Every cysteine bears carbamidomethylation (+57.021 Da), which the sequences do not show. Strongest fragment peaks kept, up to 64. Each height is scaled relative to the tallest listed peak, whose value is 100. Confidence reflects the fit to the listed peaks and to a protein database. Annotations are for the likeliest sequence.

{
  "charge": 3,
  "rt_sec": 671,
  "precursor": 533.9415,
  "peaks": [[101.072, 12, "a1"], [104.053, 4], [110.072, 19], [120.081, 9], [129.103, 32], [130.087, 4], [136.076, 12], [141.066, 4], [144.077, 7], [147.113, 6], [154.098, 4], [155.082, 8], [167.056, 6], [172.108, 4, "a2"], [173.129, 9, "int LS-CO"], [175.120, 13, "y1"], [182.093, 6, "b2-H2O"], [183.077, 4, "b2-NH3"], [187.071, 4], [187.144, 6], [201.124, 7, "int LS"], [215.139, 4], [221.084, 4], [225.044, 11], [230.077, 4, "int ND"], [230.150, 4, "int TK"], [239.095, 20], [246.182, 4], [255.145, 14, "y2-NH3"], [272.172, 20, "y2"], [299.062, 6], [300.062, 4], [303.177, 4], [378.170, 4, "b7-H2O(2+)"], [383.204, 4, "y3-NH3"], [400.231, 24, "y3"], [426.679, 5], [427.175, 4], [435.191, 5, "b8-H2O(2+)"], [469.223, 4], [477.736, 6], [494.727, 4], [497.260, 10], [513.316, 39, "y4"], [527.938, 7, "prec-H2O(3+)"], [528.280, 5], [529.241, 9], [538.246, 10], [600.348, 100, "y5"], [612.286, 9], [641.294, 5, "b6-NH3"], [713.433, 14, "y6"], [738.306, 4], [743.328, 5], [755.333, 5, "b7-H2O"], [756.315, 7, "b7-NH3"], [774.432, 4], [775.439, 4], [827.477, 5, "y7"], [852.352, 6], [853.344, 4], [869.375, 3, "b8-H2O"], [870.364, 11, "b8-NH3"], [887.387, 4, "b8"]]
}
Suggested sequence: QATKNDDNLSIQPR (0.99)
Modified residues: none; Elemental formula: C65H110N22O25; Precursor mass error: +0.9 ppm; Cleavages seen: 7 of 13

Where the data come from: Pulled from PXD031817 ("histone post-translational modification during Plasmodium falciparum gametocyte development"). Derived from Plasmodium falciparum 3D7. Sample details: strain: 3D7; material: gametocytes; extract: acid-extracted histones, in-gel digest. Digestion was done with trypsin. The peptides were measured on Q Exactive Plus.